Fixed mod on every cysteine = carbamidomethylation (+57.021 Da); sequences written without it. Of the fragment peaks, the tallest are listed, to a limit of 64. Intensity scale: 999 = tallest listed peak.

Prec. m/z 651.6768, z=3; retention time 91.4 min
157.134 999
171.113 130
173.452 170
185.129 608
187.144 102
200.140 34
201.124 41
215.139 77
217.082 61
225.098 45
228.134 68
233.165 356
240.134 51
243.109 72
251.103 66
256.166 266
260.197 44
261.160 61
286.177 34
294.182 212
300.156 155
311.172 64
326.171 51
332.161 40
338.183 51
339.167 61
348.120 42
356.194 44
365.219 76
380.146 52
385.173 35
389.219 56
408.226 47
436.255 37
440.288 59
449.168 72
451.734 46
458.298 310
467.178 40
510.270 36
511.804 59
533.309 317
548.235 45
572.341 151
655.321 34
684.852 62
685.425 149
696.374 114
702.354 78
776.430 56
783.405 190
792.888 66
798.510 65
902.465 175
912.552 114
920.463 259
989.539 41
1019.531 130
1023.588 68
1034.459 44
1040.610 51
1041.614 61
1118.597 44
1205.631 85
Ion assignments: 157.13 [a2] | 185.13 [b2] | 187.14 [internal-IT-CO] | 215.14 [internal-IT] | 217.08 [internal-TD] | 225.10 [internal-HS] | 240.13 [internal-PAA] | 251.10 [internal-YS] | 256.17 [b3] | 286.18 [internal-AIT] | 294.18 [y2] | 332.16 [internal-YPA] | 365.22 [y3] | 380.15 [internal-TDY] | 436.26 [y4] | 451.73 [y8-H2O²⁺] | 467.18 [internal-TDYS] | 510.27 [y9²⁺] | 533.31 [y5] | 684.85 [y12²⁺] | 696.37 [y6] | 783.41 [y7] | 792.89 [y14²⁺] | 920.46 [y8] | 1019.53 [y9] | 1118.60 [y10] | 1205.63 [y11]
Leading candidate: AIAITDYSVVHSYPAAFK, high, 99%
Formula: C92H137N21O26 | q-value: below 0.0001 | Protein match: DNA polymerase III PolC-type (polC, D5RFY0) | Species: Fusobacterium nucleatum | Measured neutral mass: 1952.009 Da | Stretches of unproven order: A1-I2, T5-D6, F17-K18
Looks chimeric with: FIQNILNPTLK, 2+, precursor 650.89. Ions: 260.20 [y2] | 261.16 [b2] | 389.22 [b3] | 458.30 [y4] | 572.34 [y5] | 685.43 [y6] | 798.51 [y7] | 912.55 [y8] | 1040.61 [y9]

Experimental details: The sample was obtained from Fusobacterium nucleatum subsp. nucleatum ATCC 23726. Sample details: strain: ATCC 23726; material: cells; genome: NZ_CP028109.1. Peptides were generated by digestion with trypsin. Acquisition: HCD on Orbitrap Fusion.